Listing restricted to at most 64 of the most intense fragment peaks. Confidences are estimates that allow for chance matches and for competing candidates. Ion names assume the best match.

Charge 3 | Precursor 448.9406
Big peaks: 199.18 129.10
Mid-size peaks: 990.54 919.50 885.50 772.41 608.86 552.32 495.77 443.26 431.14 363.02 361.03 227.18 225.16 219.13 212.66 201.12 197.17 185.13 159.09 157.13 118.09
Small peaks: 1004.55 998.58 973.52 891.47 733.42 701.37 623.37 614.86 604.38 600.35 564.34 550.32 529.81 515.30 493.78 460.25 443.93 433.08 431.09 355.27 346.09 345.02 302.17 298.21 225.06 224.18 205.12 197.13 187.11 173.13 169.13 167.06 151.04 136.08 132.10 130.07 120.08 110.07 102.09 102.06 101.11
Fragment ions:
- a(1), 101.11
- E immonium, 102.06
- y(1), 118.09
- W immonium, 159.09
- b(3)-H2O++, 169.13
- y(2)-H2O, 201.12
- y(2), 219.13
- b(2)-H2O, 224.18
- b(2)-NH3, 225.16
- int(LIA), 298.21
- b(3), 355.27
- p-NH3+++, 443.26
- y(7)++, 460.25
- y(8)++, 495.77
- int(ERTK), 515.30
- y(9)++, 552.32
- y(5), 604.38
- y(10)++, 608.86
- y(6), 733.42
- y(7), 919.50
- y(8)-NH3, 973.52
- y(8), 990.54
- b(8), 998.58
Peptide matches:
- KLIAWERTKTV (prob. 0.99)
Modified residues: none
Elemental formula: C62H105N17O16
Matched intensity: 34%
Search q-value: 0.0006
Taxon: Homo sapiens
Neutral mass: 1343.800 Da

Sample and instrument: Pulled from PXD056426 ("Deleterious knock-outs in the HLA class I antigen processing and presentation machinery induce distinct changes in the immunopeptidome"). Derived from Homo sapiens. The workflow contained no protease digestion step. Setup: Q Exactive HF, HCD.